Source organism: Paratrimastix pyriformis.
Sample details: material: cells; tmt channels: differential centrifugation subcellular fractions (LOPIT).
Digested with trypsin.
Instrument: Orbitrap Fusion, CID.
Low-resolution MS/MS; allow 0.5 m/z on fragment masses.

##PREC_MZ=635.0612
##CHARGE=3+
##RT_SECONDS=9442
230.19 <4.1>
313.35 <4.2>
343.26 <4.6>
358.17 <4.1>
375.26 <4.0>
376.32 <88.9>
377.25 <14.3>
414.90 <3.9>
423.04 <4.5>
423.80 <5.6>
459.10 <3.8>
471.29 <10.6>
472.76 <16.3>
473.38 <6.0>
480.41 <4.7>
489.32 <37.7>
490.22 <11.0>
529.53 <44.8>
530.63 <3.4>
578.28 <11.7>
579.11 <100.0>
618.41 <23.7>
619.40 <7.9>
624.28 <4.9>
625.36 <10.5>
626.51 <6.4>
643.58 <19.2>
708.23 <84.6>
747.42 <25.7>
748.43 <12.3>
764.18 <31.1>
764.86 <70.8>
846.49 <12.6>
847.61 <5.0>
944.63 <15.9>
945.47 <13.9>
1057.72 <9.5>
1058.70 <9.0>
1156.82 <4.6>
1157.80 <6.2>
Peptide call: [TMT6plex]-IALGFGGVLVEELK[TMT6plex]
Reliability: high, 99%
Modified residues: a TMT 6/10/11-plex tag on the N-terminus and a TMT 6/10/11-plex tag on K14; Calculated monoisotopic mass: 1902.1596 Da; Precursor mass error: +1.1 ppm; Share of listed intensity explained: 82%; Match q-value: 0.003; Protein match: Acyl-CoA synthetase (PAPYR_4350, A0ABQ8UNM6); Residues: 151-164; Species: Paratrimastix pyriformis; Stretches of unproven order: A2-V8
Labelled peaks:
343.26 → b1
376.32 → y1
377.25 → y1 isotope
471.29 → y2-H2O or y6-H2O 2+
472.76 → b8 2+
480.41 → y6 2+
489.32 → y2
490.22 → y2 isotope
529.53 → b9 2+
579.11 → b10 2+
618.41 → y3
619.40 → y3 isotope
643.58 → b11 2+
708.23 → b12 2+
747.42 → y4
748.43 → y4 isotope
764.86 → b13 2+
846.49 → y5
847.61 → y5 isotope
944.63 → b8
1057.72 → b9
1156.82 → b10